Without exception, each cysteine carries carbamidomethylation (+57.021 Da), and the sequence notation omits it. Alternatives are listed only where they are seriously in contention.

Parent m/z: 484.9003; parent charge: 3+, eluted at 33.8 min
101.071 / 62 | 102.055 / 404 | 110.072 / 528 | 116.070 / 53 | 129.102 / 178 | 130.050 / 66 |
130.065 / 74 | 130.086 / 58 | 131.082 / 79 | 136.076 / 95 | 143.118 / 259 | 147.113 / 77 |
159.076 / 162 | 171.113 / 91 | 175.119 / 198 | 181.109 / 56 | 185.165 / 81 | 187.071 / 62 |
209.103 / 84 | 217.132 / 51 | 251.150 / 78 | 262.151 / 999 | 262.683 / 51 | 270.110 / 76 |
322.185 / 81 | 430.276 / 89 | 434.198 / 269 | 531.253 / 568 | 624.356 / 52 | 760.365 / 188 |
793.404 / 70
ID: VALHWEGEPGDSR, secure
PTMs: none
Monoisotopic mass: 1451.6793 Da
Precursor error: -0.2 ppm
Bonds covered: 6 of 12
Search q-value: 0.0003
Neutral mass: 1451.679 Da
Stretches of unproven order: V1-A2, L3-G7, G10-D11
Peaks accounted for: 102.055 = Imm-E | 110.072 = Imm-H | 143.118 = a2 | 159.076 = int. EG-CO | 171.113 = b2 | 175.119 = y1 | 187.071 = int. EG | 251.150 = int. LH | 262.151 = y2 | 270.110 = int. PGD | 322.185 = int. ALH | 434.198 = y4 | 531.253 = y5 | 793.404 = b7

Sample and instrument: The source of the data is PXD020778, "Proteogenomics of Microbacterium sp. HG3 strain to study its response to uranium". Species: Microbacterium sp. Recorded for this sample: strain: HG3. The enzyme used for digestion was trypsin. Measurements were performed with Q Exactive HF as the instrument.